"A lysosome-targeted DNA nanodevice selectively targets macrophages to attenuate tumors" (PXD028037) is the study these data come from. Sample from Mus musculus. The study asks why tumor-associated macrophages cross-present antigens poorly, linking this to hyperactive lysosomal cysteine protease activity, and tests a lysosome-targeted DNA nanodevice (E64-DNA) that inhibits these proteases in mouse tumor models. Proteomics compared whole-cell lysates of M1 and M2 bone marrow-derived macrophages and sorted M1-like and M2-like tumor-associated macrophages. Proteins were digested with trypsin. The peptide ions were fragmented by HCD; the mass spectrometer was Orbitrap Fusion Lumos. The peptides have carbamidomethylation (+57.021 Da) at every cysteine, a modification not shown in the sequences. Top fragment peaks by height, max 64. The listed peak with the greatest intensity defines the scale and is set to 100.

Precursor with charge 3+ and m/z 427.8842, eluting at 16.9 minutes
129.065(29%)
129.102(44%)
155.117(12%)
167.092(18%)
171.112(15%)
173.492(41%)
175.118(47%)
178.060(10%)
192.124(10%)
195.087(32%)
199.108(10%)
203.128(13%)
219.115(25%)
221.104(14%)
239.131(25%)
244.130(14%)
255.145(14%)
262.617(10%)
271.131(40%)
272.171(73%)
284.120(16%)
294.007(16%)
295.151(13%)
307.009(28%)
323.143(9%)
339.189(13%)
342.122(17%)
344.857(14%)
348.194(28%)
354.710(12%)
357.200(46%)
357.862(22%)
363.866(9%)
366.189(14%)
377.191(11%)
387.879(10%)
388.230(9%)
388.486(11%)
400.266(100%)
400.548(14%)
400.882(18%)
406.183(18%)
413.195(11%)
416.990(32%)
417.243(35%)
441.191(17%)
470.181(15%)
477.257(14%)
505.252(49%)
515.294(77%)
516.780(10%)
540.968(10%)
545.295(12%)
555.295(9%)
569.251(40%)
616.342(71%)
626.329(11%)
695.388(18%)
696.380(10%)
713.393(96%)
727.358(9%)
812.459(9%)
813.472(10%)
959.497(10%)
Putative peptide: GAGHM[Oxidation]VPTDKPR
Posterior probability: 99%
Mods: oxidation on M5
Formula: C53H88N18O17S
Precursor error: +0.9 ppm
Matched intensity: 60%
Protein's organism: Mus musculus
Neutral mass: 1280.631 Da
Annotation: 129.065 = b2 | 167.092 = GH-CO internal | 171.112 = PT-CO internal | 175.118 = y1 | 192.124 = y3-NH3 2+ | 195.087 = GH internal | 199.108 = PT internal | 244.130 = DK internal | 255.145 = y2-NH3 | 272.171 = y2 | 295.151 = a4 | 323.143 = b4 | 342.122 = GHM[Oxidation] internal | 348.194 = y6-H2O 2+ | 357.200 = y6 2+ | 366.189 = y9 3+ | 400.266 = y3 | 406.183 = b5-CH4SO | 441.191 = GHM[Oxidation]V internal | 470.181 = b5 | 505.252 = b6-CH4SO | 515.294 = y4 | 569.251 = b6 | 616.342 = y5 | 695.388 = y6-H2O | 713.393 = y6 | 812.459 = y7 | 959.497 = y8